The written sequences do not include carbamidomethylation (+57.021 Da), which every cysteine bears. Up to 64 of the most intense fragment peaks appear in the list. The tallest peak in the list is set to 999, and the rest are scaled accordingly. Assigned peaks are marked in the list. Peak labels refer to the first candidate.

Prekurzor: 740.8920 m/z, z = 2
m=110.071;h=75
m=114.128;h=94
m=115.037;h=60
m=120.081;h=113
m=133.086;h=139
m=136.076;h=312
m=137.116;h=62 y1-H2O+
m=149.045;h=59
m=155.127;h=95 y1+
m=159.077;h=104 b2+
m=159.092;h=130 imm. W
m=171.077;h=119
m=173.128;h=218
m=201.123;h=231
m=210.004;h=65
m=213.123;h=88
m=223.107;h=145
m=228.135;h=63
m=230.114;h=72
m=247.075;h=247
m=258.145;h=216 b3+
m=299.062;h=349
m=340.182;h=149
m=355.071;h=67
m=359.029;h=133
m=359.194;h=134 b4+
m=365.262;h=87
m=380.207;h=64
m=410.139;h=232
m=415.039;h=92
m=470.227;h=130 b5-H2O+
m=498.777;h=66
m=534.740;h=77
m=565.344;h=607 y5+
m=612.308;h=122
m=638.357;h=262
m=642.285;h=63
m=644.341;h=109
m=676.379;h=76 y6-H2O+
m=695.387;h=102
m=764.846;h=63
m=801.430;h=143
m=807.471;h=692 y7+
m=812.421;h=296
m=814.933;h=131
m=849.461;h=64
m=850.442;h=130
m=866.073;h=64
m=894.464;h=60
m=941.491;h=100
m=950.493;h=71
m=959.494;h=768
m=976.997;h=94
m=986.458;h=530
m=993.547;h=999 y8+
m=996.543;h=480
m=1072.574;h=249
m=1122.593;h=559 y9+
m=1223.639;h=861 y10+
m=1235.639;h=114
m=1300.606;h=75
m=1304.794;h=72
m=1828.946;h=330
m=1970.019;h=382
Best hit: TGVTEWLEPLEAK(+8.01)
Probability correct: 0.99
Molecular formula: C61[13C]6H105N13[15N]2O22
Bond coverage: 7 of 12
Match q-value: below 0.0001
Protein match: Protein zwilch homolog (ZWILCH, Q9H900)
Protein positions: 281-293
Neutral mass: 1479.769 Da
Order not fixed by the main ion series: T1-G2, L7-E8, P9-A12

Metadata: Material from Homo sapiens was analysed. Sample details: strain: Jurkat T cells with heavy-labelled Raji B cells; material: PD-1-OST affinity-purified complexes from cell lysate; extract: Strep-Tactin affinity purification. The proteins were cleaved with trypsin. The spectra were recorded on Orbitrap Fusion Lumos. Multiply charged fragments may be listed at their singly charged m/z, since the data were charge-deconvoluted.